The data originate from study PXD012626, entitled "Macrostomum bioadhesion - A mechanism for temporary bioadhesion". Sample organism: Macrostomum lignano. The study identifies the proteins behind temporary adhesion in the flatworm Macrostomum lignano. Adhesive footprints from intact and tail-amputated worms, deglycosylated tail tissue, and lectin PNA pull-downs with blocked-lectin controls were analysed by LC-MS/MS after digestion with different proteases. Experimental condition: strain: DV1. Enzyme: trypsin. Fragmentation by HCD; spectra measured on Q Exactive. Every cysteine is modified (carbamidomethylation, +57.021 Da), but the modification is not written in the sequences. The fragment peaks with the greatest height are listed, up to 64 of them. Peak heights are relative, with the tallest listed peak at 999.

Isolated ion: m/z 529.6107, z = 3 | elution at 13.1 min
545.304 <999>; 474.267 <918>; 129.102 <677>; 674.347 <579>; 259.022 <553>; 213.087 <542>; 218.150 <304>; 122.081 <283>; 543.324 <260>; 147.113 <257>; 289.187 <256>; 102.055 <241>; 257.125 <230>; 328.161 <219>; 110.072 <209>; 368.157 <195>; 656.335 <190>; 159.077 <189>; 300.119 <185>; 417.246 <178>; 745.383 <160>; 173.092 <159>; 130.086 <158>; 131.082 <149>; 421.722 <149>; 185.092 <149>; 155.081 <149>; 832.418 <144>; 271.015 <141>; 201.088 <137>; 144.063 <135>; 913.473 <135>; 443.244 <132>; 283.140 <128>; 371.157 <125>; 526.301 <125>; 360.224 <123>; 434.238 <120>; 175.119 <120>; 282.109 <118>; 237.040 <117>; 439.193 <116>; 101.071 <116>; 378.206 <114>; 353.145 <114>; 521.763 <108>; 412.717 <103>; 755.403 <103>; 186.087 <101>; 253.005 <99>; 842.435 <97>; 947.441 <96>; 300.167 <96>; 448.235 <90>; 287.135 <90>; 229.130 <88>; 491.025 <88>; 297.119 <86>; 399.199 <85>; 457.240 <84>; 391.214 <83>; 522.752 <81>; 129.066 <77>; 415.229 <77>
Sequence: KKQSAPDSAEAGGAAAK
Confidence in the match: 99%
PTMs: none; Mass error: +2.7 ppm; Intensity explained: 73%; Bonds covered: 13 of 16
Peak identities: 147.113 y1, 218.150 y2, 289.187 y3, 360.224 y4, 417.246 y5, 474.267 y6, 545.304 y7, 674.347 y8, 745.383 y9, 832.418 y10, 947.441 y11, 522.752 y12++, 129.102 b2++, 543.324 b5, 755.403 b7, 378.206 b7++, 842.435 b8, 421.722 b8++, 913.473 b9, 457.240 b9++, 521.763 b10++, 130.086 y1-NH3, 656.335 y8-H2O, 526.301 b5-NH3, 412.717 b8-H2O++, 448.235 b9-H2O++, 129.066 int(AG), 131.082 int(SA-CO), 159.077 int(SA), 173.092 int(AE-CO), 185.092 int(PD-CO), 186.087 int(AGG), 201.088 int(AE), 213.087 int(PD), 257.125 int(AGGA), 282.109 int(PDS-H2O), 287.135 int(QSA), 300.119 int(PDS), 371.157 int(SAPD), 415.229 int(KQSA), 101.071 imm Q, 102.055 imm E